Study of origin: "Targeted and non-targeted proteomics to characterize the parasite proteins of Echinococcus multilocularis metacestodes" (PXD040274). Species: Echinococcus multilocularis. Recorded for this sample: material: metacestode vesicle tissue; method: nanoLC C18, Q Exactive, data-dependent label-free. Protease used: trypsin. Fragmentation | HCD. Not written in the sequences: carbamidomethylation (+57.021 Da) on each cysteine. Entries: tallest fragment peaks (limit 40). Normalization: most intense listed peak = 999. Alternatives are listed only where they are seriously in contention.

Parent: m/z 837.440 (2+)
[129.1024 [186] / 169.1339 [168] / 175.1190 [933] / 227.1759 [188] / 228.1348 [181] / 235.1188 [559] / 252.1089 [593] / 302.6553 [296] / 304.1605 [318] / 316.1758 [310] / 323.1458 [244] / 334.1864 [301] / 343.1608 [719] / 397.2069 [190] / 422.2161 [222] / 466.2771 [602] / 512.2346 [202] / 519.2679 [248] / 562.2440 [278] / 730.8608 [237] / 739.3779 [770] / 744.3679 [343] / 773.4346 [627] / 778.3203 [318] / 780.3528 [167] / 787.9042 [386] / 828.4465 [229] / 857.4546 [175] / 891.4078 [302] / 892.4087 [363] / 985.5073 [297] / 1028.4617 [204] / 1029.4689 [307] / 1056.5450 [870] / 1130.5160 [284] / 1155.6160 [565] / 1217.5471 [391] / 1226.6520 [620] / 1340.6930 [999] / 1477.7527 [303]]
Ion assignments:
1340.6930 y_11
175.1190 y_1
1056.5450 y_8
739.3779 y_12++
1226.6520 y_10
466.2771 y_3
252.1089 int HN
1155.6160 y_9
235.1188 int PH
787.9042 y_13++
744.3679 y_5
316.1758 b_3-H2O
1477.7527 y_12
334.1864 b_3
985.5073 y_7
519.2679 b_5
323.1458 int HNA
730.8608 y_12-NH3++
422.2161 int HNAV
857.4546 y_6
169.1339 a_2
Leading candidate: VPHNAVAQIYDYKR (firm, 99%)
PTMs: none | Bond coverage: 11 of 13
Another precursor seems to contribute: LNDLSTHLTDEEER/2 at m/z 836.39, with b_2 228.1348, y_2 304.1605, b_3 343.1608, y_4 562.2440, y_6 778.3203, y_7 891.4078, y_8 1028.4617